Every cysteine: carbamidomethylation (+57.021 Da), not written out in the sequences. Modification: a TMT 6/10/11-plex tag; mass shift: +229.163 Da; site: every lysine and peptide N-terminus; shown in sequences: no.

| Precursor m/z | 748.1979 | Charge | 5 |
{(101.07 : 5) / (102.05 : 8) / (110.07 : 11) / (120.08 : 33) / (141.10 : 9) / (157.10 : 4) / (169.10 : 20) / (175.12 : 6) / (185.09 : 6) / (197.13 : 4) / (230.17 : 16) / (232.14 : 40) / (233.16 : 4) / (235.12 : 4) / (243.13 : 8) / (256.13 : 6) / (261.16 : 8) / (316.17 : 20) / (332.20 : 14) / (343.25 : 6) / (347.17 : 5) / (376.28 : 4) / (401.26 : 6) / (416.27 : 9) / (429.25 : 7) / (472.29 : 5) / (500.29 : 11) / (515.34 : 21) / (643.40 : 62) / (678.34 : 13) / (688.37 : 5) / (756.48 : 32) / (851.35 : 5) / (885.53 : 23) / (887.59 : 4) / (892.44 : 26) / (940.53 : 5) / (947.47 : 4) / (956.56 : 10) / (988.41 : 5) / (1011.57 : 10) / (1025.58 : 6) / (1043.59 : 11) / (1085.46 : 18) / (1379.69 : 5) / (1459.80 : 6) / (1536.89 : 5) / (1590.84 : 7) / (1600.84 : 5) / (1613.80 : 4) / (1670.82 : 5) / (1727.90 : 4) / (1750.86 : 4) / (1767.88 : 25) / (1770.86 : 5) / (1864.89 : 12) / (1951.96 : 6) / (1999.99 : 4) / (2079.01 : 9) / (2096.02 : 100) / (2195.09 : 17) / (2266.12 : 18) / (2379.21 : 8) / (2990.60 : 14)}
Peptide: VSVQLEASPAFLAVPVEKEQAPHCICAN(deam)GR
Posterior probability: 99%
Next best: none
Mods: deamidation on N28
Formula: C158[13C]8H268N42[15N]2O49S2
Explained intensity: 76%
Cleavages seen: 18 of 29
Measured neutral mass: 3735.953 Da
Order not fixed by the main ion series: V1-S2, P9-F11, P15-E17, K18-A21, C24-A27
What each peak is:
  101.07 Q immonium
  102.05 E immonium
  110.07 H immonium
  120.08 F immonium
  141.10 int(PA-CO)
  157.10 int(SP-CO)
  169.10 int(PA)
  175.12 y1+
  185.09 int(SP)
  197.13 int(VP)
  230.17 tag ion
  232.14 y2+
  233.16 int(FL-CO)
  235.12 int(PH)
  243.13 int(LE)
  256.13 int(ASP)
  261.16 int(FL)
  316.17 int(PAF)
  332.20 int(AFL)
  347.17 y3+
  416.27 b2+
  429.25 int(PAFL)
  500.29 int(PAFLA)
  515.34 b3+
  643.40 b4+
  756.48 b5+
  851.35 y7+
  885.53 b6+
  940.53 int(PVEKEQ)
  956.56 b7+
  988.41 y8+
  1025.58 b8-H2O+
  1043.59 b8+
  1085.46 y9+
  1770.86 y13+
  2079.01 y16-NH3+
  2096.02 y16+
  2195.09 y17+
  2266.12 y18+
  2379.21 y19+

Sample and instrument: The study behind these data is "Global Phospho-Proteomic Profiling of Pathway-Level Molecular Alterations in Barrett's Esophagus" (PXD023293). Species: Homo sapiens. Sample conditions: material: esophageal biopsy; multiplexed: Barrett's esophagus, paired adjacent normal and non-Barrett's control biopsies. The protease here was trypsin. Tandem mass spectra were obtained on Q Exactive HF-X. These are deconvoluted peaks, so an ion of higher charge, the precursor included, can appear at its 1+ m/z.